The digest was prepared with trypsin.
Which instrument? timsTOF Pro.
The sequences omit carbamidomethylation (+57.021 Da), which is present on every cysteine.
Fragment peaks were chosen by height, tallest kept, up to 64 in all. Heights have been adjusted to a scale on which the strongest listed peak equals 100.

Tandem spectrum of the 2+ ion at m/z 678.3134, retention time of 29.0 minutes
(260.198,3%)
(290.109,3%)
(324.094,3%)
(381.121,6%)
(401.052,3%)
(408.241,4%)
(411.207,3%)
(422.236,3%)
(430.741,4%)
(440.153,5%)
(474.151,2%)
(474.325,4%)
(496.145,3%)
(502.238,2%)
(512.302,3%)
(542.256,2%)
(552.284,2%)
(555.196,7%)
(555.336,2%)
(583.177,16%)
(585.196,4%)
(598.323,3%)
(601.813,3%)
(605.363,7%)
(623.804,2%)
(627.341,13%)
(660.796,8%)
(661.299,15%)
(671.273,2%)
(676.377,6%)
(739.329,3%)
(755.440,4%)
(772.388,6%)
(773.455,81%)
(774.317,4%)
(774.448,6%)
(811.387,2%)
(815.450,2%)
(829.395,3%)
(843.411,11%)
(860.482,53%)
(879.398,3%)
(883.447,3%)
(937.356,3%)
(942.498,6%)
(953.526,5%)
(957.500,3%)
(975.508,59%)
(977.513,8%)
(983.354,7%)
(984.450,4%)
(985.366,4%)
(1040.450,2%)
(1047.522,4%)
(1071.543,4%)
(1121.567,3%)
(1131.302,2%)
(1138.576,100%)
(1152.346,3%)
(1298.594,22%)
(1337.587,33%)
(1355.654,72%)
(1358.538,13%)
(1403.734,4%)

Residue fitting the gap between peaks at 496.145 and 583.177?
Between the peaks lies a gap of 87.032, matching serine (S), for which the residue mass is 87.032.

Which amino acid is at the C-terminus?
Lysine, symbol K.

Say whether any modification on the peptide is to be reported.
No.

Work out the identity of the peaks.
260.20 -> y2; 381.12 -> b3; 422.24 -> y8-17^2; 430.74 -> y8^2; 474.33 -> y4; 496.15 -> b4; 583.18 -> b5; 605.36 -> y5; 755.44 -> y7-18; 773.46 -> y7; 860.48 -> y8; 957.50 -> y9-18; 975.51 -> y9; 983.35 -> b9; 1138.58 -> y10; 1298.59 -> y11

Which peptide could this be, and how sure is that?
GCYDSPAMTILK
Certainty: 0.99

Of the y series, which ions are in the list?
y2, y4, y5, y7, y8, y9, y10 and y11.